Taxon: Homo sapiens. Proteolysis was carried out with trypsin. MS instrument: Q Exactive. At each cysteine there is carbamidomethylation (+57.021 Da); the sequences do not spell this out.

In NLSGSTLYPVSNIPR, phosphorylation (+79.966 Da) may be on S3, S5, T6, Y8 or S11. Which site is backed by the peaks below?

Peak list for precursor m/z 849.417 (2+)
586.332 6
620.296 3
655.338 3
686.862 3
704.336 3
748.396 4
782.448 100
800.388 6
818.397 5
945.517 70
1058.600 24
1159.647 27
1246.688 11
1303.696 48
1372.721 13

A fit to y11 at 1246.688 and y12 at 1303.696 is obtained with S3 and not with S5. There is a fit between y10 at 1159.647, y11 at 1246.688 and y12 at 1303.696 and S3, and none between y10 at 1159.647, y11 at 1246.688 and y12 at 1303.696 and T6. Ion(s) y8 at 945.517, y10 at 1159.647 and y12 at 1303.696: match for S3, no match for Y8. The site is S3, and the peptide is written NLS[+79.9663]GSTLYPVSNIPR.

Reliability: 0.98
Annotation: 586.332: y5, 782.448: y7, 945.517: y8, 1058.600: y9, 1159.647: y10, 1246.688: y11, 1303.696: y12, 1372.721: y13-H3PO4, 686.862: y13-H3PO4²⁺, 655.338: b7-H3PO4, 818.397: b8-H3PO4